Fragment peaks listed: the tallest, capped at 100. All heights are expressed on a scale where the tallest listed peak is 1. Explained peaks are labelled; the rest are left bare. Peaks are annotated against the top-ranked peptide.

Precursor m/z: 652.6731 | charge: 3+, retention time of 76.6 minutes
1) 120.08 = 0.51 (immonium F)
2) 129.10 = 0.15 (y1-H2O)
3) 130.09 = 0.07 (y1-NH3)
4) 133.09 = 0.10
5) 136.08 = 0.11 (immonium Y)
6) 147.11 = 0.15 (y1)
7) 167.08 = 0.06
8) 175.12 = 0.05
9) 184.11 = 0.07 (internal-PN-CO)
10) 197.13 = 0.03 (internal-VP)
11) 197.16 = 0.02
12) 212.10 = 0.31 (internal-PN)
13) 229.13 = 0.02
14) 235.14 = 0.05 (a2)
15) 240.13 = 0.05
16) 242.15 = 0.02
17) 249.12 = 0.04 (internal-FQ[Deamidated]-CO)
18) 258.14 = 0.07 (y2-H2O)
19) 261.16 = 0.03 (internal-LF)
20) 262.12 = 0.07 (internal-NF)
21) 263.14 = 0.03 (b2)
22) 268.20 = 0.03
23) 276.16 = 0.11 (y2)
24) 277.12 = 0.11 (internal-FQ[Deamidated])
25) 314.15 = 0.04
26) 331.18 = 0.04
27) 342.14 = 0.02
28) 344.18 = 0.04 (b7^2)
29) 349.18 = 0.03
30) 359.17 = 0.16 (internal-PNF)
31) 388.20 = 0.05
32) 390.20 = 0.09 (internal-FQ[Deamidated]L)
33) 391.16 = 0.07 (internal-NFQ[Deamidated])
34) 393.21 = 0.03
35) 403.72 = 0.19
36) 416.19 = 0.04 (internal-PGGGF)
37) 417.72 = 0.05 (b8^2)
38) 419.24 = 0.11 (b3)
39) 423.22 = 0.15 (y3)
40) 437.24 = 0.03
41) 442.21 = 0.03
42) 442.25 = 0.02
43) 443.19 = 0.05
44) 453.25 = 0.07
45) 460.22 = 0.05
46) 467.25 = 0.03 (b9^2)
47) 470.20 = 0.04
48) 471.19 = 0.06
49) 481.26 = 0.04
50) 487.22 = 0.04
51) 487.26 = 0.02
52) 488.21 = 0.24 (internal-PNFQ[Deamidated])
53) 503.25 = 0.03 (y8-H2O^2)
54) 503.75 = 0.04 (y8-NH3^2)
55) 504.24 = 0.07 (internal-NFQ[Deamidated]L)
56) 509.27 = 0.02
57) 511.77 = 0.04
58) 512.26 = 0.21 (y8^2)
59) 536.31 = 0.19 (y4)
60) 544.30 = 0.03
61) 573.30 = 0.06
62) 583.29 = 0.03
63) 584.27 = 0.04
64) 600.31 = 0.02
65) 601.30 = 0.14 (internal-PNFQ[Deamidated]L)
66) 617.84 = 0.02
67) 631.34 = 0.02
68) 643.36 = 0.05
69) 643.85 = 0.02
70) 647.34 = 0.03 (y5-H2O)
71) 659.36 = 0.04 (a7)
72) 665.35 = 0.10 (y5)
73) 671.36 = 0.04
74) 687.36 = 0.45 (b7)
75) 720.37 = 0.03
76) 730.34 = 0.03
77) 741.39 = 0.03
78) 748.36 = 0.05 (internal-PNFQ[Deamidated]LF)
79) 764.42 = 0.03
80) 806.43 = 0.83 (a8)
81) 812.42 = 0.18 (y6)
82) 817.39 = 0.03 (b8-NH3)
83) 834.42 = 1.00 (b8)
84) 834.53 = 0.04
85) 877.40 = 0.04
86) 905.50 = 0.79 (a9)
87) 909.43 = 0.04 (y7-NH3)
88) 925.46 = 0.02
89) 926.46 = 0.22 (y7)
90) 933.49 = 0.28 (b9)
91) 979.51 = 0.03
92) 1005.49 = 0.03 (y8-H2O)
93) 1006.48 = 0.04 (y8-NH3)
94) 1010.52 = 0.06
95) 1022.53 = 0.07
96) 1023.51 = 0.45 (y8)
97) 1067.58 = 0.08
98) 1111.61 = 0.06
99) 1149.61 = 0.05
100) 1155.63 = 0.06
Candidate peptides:
1. YVRPGGGFVPNFQ[Deamidated]LFEK	0.99
Formula: C94H134N22O24
Intensity explained: 78%

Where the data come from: Material from Homo sapiens was analysed. Sample conditions: clinical group: histologically normal; time: adult; material: kidney; extract: SDS-PAGE gel protein fractionation; method: gel fractionation, LTQ Orbitrap Elite; fraction: 28. Digested with trypsin. Ion dissociation was performed by HCD.